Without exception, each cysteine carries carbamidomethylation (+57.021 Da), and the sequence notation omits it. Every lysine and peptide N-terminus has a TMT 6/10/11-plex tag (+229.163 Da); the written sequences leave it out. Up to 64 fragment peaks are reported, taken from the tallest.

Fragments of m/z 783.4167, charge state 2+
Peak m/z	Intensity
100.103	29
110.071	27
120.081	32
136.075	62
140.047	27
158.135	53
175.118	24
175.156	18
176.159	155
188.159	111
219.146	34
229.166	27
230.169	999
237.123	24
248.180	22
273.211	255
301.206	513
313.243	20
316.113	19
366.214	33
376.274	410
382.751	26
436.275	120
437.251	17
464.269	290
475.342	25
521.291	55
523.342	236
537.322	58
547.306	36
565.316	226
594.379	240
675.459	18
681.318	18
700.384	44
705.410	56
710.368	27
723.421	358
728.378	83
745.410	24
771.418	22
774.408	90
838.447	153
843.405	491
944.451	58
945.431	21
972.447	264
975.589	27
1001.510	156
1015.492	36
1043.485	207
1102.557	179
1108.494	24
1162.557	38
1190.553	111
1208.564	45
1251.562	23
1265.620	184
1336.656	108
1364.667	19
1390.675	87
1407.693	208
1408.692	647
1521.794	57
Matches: {"AYTYDEAFK": 0.99}
Modifications: only the fixed ones
Molecular formula: C68[13C]8H110N12[15N]2O21
Calculated monoisotopic mass: 1564.8179 Da
Intensity explained: 74%
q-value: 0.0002
Source protein: Acyl-CoA synthetase short-chain family member 3, mitochondrial (NEMVEDRAFT_v1g158601, A7RH51)
Residues: 54-62
Organism: Nematostella vectensis
Stretches of unproven order: none
Peaks accounted for: 376.27 -> y1 | 523.34 -> y2 | 594.38 -> y3 | 723.42 -> y4 | 838.45 -> y5 | 1001.51 -> y6 | 1102.56 -> y7 | 1265.62 -> y8 | 301.21 -> b1 | 464.27 -> b2 | 565.32 -> b3 | 728.38 -> b4 | 843.41 -> b5 | 972.45 -> b6 | 1043.49 -> b7 | 1190.55 -> b8 | 705.41 -> y4-18 | 547.31 -> b3-18 | 710.37 -> b4-18 | 273.21 -> a1 | 436.28 -> a2 | 537.32 -> a3 | 700.38 -> a4 | 944.45 -> a6 | 1015.49 -> a7 | 1162.56 -> a8 | 774.41 -> precursor-18^2 | 316.11 -> internal DEA | 120.08 -> immonium F | 136.08 -> immonium Y | 230.17 -> cleaved tag

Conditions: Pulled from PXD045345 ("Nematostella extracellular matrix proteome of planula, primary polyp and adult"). Sample organism: Nematostella vectensis. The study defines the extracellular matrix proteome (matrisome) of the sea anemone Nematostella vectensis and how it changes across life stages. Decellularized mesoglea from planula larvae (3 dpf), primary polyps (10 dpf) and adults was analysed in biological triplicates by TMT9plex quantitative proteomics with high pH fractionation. Proteolytic enzyme: trypsin. Data acquired on Q Exactive.